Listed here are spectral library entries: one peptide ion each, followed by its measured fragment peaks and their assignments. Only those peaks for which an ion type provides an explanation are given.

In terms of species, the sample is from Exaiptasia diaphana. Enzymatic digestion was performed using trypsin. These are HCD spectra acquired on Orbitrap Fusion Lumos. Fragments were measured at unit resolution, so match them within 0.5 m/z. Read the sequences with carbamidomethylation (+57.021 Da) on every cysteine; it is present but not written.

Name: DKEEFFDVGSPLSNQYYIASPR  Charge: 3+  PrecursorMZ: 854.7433
120.15	89	imm F
136.11	57	imm Y
175.15	31	y1
187.15	27	b3^2+
244.16	34	b2
272.16	40	y2
359.23	52	y3
430.32	69	y4
543.36	71	y5
544.40	34	y5 isotope
706.46	100	y6
707.42	49	y6 isotope
774.59	27	b14-18^2+
796.44	27	b6
869.50	77	y7
911.44	35	b7
997.57	42	y8
998.54	31	y8 isotope
1111.54	38	y9
1112.62	33	y9 isotope
1198.65	63	y10
1199.68	40	y10 isotope
Est. probability: 99%